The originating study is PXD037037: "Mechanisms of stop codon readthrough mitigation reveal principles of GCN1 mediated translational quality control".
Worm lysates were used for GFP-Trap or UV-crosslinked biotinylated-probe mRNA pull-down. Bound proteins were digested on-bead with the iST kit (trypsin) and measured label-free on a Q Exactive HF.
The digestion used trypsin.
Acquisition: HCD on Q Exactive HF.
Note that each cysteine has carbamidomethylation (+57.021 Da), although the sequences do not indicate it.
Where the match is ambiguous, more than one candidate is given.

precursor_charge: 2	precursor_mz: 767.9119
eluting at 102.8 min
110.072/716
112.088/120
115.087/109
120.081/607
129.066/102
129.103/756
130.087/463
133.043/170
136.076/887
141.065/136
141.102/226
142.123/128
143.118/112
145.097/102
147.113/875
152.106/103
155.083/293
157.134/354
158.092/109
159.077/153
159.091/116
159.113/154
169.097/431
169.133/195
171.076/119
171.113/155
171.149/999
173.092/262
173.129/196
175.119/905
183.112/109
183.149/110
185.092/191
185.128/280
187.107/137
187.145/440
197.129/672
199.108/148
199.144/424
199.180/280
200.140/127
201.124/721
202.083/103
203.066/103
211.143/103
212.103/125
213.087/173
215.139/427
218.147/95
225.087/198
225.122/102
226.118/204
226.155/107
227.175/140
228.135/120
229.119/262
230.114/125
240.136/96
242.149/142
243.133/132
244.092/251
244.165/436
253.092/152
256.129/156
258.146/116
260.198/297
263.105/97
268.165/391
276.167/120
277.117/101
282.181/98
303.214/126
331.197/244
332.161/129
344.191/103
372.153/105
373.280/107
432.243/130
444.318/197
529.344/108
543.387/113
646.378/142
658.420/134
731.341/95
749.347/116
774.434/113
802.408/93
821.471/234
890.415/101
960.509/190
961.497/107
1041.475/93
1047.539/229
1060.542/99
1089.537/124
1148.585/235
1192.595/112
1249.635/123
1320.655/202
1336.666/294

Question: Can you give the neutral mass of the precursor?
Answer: The value is 1533.809 Da, the product of (m/z − 1.00728) and 2.

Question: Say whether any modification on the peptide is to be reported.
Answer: No, nothing to report.

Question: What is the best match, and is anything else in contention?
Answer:
#1 LTATTSWQTLTSPK, 0.99

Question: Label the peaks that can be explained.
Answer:
m/z 147.113: y_1
m/z 129.103: y_1-18
m/z 197.129: b_2-18
m/z 130.087: y_1-17
m/z 187.145: a_2
m/z 244.165: y_2
m/z 215.139: b_2
m/z 268.165: b_3-18
m/z 331.197: y_3
m/z 1148.585: y_10
m/z 1047.539: y_9
m/z 1320.655: y_12
m/z 960.509: y_8
m/z 646.378: y_6
m/z 432.243: y_4
m/z 1249.635: y_11
m/z 159.091: Imm-W
m/z 774.434: y_7
m/z 226.155: y_2-18

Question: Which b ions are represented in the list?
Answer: b2.

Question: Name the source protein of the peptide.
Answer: Cubilin homolog (cubn-1, Q20911, Caenorhabditis elegans), residues 3519 to 3532.

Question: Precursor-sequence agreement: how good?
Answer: Compared with the calculated m/z (767.9092), the error amounts to +3.5 ppm.